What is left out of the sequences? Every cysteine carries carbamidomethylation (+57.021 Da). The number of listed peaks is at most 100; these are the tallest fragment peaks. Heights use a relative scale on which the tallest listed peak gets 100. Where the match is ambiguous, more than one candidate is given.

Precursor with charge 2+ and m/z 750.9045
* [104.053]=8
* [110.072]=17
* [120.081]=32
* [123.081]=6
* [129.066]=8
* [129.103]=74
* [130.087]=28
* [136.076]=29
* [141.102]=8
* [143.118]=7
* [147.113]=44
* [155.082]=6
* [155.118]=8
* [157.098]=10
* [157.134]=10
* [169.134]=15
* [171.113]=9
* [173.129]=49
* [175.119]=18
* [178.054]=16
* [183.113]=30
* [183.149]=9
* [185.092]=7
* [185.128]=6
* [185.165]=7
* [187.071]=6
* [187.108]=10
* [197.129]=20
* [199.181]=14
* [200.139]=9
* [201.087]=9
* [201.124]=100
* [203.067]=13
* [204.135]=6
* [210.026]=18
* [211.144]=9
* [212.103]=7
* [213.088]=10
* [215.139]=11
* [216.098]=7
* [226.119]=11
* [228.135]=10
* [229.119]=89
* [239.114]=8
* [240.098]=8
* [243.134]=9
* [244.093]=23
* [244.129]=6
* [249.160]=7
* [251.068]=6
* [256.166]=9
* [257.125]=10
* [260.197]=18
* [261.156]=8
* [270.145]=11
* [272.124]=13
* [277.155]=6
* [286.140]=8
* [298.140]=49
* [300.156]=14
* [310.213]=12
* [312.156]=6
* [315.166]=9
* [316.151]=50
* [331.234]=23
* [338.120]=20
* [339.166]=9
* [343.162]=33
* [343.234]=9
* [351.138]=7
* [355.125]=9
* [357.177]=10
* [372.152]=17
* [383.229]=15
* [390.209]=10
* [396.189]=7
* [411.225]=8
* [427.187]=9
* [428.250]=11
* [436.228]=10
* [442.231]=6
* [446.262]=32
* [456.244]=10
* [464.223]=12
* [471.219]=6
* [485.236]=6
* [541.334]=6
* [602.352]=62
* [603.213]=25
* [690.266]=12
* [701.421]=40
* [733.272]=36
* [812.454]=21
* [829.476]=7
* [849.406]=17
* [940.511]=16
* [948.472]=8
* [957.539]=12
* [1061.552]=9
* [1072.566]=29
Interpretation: LDSLDQQVGVDAIK - 99%
PTMs: none | Precursor mass error: +7.5 ppm | Matched intensity: 49% | Cleavages seen: 11 of 13 | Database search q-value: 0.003 | Measured neutral mass: 1499.794 Da
Matched peaks: 129.103 [y1-H2O], 130.087 [y1-NH3], 147.113 [y1], 201.124 [a2], 229.119 [b2], 256.166 [int VGV], 260.197 [y2], 272.124 [int GVD], 286.140 [int VDA], 298.140 [b3-H2O], 300.156 [int DAI], 316.151 [b3], 331.234 [y3], 343.162 [int GVDA], 357.177 [int LDQ], 372.152 [int DQQ], 411.225 [b4-H2O], 428.250 [y4-H2O], 446.262 [y4], 471.219 [int DQQV], 485.236 [int LDQQ], 602.352 [y6], 701.421 [y7], 812.454 [y8-NH3], 829.476 [y8], 940.511 [y9-NH3], 957.539 [y9], 1072.566 [y10]

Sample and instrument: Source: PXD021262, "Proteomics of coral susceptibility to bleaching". Enzyme used for proteolysis: trypsin. Fragmentation: HCD; instrument: Q Exactive.